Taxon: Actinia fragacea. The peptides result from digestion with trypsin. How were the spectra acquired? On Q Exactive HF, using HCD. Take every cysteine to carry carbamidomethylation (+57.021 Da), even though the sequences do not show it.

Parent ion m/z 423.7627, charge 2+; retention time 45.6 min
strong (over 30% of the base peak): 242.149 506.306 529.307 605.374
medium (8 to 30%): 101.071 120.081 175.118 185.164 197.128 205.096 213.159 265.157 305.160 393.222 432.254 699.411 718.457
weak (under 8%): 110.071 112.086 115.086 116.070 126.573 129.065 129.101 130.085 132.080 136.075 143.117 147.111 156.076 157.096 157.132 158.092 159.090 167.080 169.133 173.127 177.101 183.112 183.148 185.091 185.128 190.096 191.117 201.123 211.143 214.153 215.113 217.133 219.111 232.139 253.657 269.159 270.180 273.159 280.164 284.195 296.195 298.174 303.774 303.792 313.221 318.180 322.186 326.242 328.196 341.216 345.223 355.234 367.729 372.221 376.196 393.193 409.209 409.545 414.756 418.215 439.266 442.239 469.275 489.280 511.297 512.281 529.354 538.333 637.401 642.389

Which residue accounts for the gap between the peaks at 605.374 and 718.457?
The gap amounts to 113.083; the matching residue is leucine or isoleucine (L/I) at residue mass 113.084.

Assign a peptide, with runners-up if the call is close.
GAILFIGR
Confidence in the match: 98%
Other contenders: n/a

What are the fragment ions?
101.071: a2+
112.086: imm(R-NH3)
120.081: imm(F)
129.065: b2+
158.092: y1-NH3+
175.118: y1+
214.153: a3+
215.113: y2-NH3+
232.139: y2+
242.149: b3+
318.180: int(FIG)
328.196: y3-NH3+
345.223: y3+
355.234: b4+
414.756: parent-H2O++
605.374: y5+
718.457: y6+

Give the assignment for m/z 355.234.
It is b4+ at m/z 355.234: the first 4 residues (GAIL), charge 1+.

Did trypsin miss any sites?
None.